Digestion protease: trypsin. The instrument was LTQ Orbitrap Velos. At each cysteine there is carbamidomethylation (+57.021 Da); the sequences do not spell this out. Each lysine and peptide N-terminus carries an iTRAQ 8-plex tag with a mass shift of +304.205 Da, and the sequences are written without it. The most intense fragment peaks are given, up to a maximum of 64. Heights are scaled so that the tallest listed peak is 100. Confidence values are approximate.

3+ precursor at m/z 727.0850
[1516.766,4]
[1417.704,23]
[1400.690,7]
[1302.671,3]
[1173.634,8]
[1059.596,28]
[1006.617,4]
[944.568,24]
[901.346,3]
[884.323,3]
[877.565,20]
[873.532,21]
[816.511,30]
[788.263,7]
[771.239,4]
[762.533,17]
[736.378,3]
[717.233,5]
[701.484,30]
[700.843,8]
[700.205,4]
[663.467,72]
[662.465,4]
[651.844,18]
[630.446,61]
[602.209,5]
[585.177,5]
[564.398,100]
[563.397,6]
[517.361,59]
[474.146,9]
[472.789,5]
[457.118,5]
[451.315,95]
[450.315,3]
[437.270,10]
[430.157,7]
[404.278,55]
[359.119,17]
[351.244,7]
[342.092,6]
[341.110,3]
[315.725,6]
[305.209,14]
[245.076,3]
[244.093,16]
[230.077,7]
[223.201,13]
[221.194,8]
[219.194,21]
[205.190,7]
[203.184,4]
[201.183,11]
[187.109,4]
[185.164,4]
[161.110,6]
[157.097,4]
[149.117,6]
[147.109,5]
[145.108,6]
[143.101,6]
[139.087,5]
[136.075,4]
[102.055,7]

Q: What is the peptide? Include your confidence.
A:
- VIIADGADNEDVVIK [99%]

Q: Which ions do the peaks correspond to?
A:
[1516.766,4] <b12>
[1417.704,23] <b11>
[1400.690,7] <b11-NH3>
[1302.671,3] <b10>
[1173.634,8] <b9>
[1059.596,28] <b8>
[1006.617,4] <y6>
[944.568,24] <b7>
[901.346,3] <n/a>
[884.323,3] <n/a>
[877.565,20] <y5>
[873.532,21] <b6>
[816.511,30] <b5>
[788.263,7] <n/a>
[771.239,4] <n/a>
[762.533,17] <y4>
[736.378,3] <n/a>
[717.233,5] <n/a>
[701.484,30] <b4>
[700.843,8] <n/a>
[700.205,4] <n/a>
[663.467,72] <y3>
[662.465,4] <n/a>
[651.844,18] <n/a>
[630.446,61] <b3>
[602.209,5] <n/a>
[585.177,5] <n/a>
[564.398,100] <y2>
[563.397,6] <n/a>
[517.361,59] <b2>
[474.146,9] <internal DNED>
[472.789,5] <n/a>
[457.118,5] <n/a>
[451.315,95] <y1>
[450.315,3] <n/a>
[437.270,10] <n/a>
[430.157,7] <internal ADNE>
[404.278,55] <b1>
[359.119,17] <internal DNE>
[351.244,7] <n/a>
[342.092,6] <n/a>
[341.110,3] <internal DNE-H2O>
[315.725,6] <n/a>
[305.209,14] <cleaved tag>
[245.076,3] <internal ED>
[244.093,16] <internal NE>
[230.077,7] <internal DN>
[223.201,13] <n/a>
[221.194,8] <n/a>
[219.194,21] <n/a>
[205.190,7] <n/a>
[203.184,4] <n/a>
[201.183,11] <n/a>
[187.109,4] <n/a>
[185.164,4] <n/a>
[161.110,6] <n/a>
[157.097,4] <n/a>
[149.117,6] <n/a>
[147.109,5] <n/a>
[145.108,6] <n/a>
[143.101,6] <n/a>
[139.087,5] <n/a>
[136.075,4] <n/a>
[102.055,7] <immonium E>

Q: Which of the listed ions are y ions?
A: y1, y2, y3, y4, y5 and y6.